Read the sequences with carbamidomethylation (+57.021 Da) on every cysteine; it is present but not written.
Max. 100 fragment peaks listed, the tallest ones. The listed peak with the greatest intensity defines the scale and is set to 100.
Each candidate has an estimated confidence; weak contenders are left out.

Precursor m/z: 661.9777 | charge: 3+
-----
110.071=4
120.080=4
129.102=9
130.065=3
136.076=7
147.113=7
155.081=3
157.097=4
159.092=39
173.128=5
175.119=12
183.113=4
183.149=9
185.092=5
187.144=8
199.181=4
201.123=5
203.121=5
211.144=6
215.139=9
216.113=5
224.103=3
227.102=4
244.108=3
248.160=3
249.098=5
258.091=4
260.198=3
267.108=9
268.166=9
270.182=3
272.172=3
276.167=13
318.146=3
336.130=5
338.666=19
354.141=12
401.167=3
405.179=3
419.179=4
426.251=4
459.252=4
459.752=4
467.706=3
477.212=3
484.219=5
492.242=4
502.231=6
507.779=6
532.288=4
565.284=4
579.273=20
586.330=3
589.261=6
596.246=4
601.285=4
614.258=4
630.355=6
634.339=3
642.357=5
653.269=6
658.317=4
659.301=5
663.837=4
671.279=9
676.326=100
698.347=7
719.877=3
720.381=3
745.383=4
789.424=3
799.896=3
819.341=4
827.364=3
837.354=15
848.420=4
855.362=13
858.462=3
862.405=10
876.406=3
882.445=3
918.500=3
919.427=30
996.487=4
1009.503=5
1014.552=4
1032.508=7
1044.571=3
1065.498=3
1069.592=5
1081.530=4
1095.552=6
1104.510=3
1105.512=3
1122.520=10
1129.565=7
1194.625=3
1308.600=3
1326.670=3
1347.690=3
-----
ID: EHSPYGPSPLGWPSSETR
Reliability: fairly confident, 85%
Other possibilities: Q(deam)HSPYGPSPLGWPSSETR, doubtful, 5%
Elemental formula: C88H126N24O29 | Monoisotopic mass: 1982.9123 Da | Mass error: -0.5 ppm | Intensity explained: 67% | Stretches of unproven order: E1-H2, P4-Y5, P7-S8, S15-E16
Fragment assignments for the leading candidate: 175.119 -> y1 +R, 276.167 -> y2 +T, 492.242 -> y4 +SE, 579.273 -> y5 +S, 676.326 -> y6 +P, 338.666 -> y6 2+, 862.405 -> y7 +W, 919.427 -> y8 +G, 1032.508 -> y9 +L, 1129.565 -> y10 +P, 565.284 -> y10 2+, 267.108 -> b2 +EH, 354.141 -> b3 +S, 614.258 -> b5 +PY, 671.279 -> b6 +G, 855.362 -> b8 +PS, 1065.498 -> b10 +PL, 1122.520 -> b11 +G, 1308.600 -> b12 +W, 658.317 -> y6-H2O, 659.301 -> y6-NH3, 249.098 -> b2-H2O, 336.130 -> b3-H2O, 596.246 -> b5-H2O, 653.269 -> b6-H2O, 837.354 -> b8-H2O, 419.179 -> b8-H2O 2+, 467.706 -> b9-H2O 2+, 1104.510 -> b11-H2O, 827.364 -> a8, 155.081 -> GP internal, 157.097 -> SP-CO internal, 183.149 -> PL-CO internal, 185.092 -> SP internal, 211.144 -> PL internal, 216.113 -> GW-CO internal, 244.108 -> GW internal, 268.166 -> PLG internal, 318.146 -> PYG internal, 401.167 -> PSSE internal, 405.179 -> SPYG internal, 502.231 -> PYGPS internal, 110.071 -> imm. H, 136.076 -> imm. Y, 159.092 -> imm. W, 1105.512 -> b11-H2O isotope

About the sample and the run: Source species: Homo sapiens. Sample conditions: clinical group: histologically normal; time: adult; material: ovary; extract: SDS-PAGE gel protein fractionation; method: gel fractionation, LTQ Orbitrap Elite; fraction: 09. The enzyme used for digestion was trypsin. Ion dissociation was performed by HCD.